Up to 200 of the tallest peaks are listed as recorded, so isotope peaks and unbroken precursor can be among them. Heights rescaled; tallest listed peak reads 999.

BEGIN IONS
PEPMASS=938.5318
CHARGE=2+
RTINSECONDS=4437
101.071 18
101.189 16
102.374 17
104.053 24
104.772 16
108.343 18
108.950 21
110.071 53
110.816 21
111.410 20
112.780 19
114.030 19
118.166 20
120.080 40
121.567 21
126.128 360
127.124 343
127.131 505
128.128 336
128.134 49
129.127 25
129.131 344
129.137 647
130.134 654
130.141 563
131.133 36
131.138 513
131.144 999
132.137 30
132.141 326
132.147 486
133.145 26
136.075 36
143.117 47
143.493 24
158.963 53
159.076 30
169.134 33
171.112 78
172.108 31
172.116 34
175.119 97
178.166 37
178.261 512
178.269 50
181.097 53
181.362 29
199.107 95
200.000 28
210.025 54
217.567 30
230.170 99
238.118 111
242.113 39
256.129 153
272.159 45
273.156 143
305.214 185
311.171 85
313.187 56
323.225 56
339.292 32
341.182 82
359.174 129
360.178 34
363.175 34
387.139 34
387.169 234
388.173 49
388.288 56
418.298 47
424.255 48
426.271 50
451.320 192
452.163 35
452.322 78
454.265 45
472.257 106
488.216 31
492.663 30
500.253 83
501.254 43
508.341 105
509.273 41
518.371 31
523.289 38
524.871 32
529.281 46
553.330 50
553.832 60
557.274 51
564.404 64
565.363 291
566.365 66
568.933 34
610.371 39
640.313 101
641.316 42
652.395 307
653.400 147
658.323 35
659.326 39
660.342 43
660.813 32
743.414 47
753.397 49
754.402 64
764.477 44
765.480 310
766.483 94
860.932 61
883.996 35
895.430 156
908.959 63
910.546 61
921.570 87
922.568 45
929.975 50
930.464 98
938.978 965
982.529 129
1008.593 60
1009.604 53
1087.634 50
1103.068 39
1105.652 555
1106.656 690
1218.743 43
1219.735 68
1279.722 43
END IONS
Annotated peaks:
451.320	y1+
508.341	y2+
565.363	y3+
652.395	y4+
765.480	y5+
921.570	y7+
1008.593	y8+
1105.652	y9+
553.330	y9++
1218.743	y10+
171.112	b2+
272.159	b3+
658.323	b7+
1087.634	y9-H2O+
509.273	b6-H2O+
640.313	b7-H2O+
753.397	b8-H2O+
143.117	a2+
238.118	int(PTG-H2O)
242.113	int(PSG)
256.129	int(PTG)
341.182	int(PSGV)
387.169	int(PTGM)
454.265	int(PSGVL)
500.253	int(PTGML)
104.053	Imm-M
305.214	tag ion
126.128	reporter
127.124	reporter
127.131	reporter
128.128	reporter
128.134	reporter
129.127	reporter
129.131	reporter
129.137	reporter
130.134	reporter
130.141	reporter
131.133	reporter
131.138	reporter
131.144	reporter
132.137	reporter
132.141	reporter
132.147	reporter
133.145	reporter
388.173	int(PTGM) iso1
452.322	y1+ iso1
501.254	int(PTGML) iso1
553.832	y9++ iso1
566.365	y3+ iso1
641.316	b7-H2O+ iso1
653.400	y4+ iso1
766.483	y5+ iso1
922.568	y7+ iso1
1009.604	y8+ iso1
1106.656	y9+ iso1
Rank 1: GLTPTGMLPSGVLSGGK[+304.2071]
Confidence in the match: 99%
Runners-up: none
Mods: a TMTpro tag on K17
Formula: C76[13C]7H143N19[15N]2O25S
Calculated mass: 1875.0460 Da
Error: +1.6 ppm
Explained intensity: 69%

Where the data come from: The sample material stems from Mus musculus. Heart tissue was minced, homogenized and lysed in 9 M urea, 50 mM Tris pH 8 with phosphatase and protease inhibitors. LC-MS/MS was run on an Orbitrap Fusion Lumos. Conditions of this sample: material: heart. Digested with trypsin. Recorded with HCD fragmentation (instrument: Orbitrap Fusion Lumos).